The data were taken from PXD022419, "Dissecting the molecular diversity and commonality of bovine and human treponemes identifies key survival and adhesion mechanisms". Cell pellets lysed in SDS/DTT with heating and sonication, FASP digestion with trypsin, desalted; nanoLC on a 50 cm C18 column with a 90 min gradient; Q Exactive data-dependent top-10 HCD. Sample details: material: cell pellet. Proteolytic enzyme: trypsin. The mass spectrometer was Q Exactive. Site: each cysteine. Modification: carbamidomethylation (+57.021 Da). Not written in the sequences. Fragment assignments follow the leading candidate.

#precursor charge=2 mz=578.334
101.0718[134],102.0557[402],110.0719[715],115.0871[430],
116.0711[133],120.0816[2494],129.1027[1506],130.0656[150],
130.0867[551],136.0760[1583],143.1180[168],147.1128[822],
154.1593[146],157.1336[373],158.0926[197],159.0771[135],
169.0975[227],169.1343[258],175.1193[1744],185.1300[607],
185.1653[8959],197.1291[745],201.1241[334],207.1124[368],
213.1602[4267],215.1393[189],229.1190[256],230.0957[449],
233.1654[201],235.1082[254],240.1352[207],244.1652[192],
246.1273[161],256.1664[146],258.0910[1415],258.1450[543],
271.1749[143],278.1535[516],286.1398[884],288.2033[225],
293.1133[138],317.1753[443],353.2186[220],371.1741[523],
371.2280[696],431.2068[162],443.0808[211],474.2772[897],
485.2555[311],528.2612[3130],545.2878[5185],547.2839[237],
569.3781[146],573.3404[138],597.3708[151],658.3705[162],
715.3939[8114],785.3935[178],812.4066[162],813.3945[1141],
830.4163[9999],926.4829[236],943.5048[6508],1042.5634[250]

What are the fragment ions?
- y(1)-NH3+, 158.0926
- y(1)+, 175.1193
- a(2)+, 185.1653
- IN[Deamidated]-CO internal, 201.1241
- b(2)+, 213.1602
- IN[Deamidated] internal, 229.1190
- PC-CO internal, 230.0957
- PC internal, 258.0910
- y(2)-NH3+, 271.1749
- IN[Deamidated]G internal, 286.1398
- y(2)+, 288.2033
- IPC internal, 371.1741
- y(3)-NH3+, 431.2068
- y(4)-NH3+, 528.2612
- y(4)+, 545.2878
- y(5)+, 658.3705
- y(6)+, 715.3939
- y(7)-NH3+, 813.3945
- y(7)+, 830.4163
- y(8)-NH3+, 926.4829
- y(8)+, 943.5048

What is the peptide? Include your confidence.
1. IVIN[Deamidated]GIPCLR | secure

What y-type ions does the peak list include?
y1, y2, y4, y5, y6, y7 and y8.

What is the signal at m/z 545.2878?
Assignment for m/z 545.2878: y(4)+, i.e. the last 4 residues (PCLR), charge 1+.

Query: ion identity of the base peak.
The ion y(7)+ accounts for m/z 830.4163: the last 7 residues (NGIPCLR), charge 1+.

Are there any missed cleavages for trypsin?
Missed sites: 0.